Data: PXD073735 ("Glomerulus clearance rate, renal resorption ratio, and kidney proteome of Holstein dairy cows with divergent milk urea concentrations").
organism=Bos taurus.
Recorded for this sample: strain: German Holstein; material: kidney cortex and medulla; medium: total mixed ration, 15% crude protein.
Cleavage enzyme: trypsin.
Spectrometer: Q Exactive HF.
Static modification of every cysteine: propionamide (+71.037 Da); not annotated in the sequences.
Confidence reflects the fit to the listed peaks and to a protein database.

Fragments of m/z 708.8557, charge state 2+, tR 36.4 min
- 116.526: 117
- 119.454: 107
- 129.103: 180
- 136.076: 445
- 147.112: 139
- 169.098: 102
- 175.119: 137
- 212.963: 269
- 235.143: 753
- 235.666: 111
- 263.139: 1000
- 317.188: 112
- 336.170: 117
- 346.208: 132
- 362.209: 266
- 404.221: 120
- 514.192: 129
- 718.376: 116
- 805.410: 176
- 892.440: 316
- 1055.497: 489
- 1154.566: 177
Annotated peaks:
263.14,b2
235.14,a2
1055.50,y10
136.08,imm. Y
892.44,y9
362.21,b3
129.10,y1-H2O
1154.57,y11
805.41,y8
147.11,y1
346.21,y3
718.38,y7
Possible peptides:
- VYVYSSGSVEAQK [99%]
Modifications: none
Formula: C63H97N15O22
Theoretical neutral mass: 1415.6933 Da
Share of listed intensity explained: 76%
Bonds covered: 7 of 12
Protein match: Enolase-phosphatase E1 (ENOPH1, Q0VD27)
Location: 149-161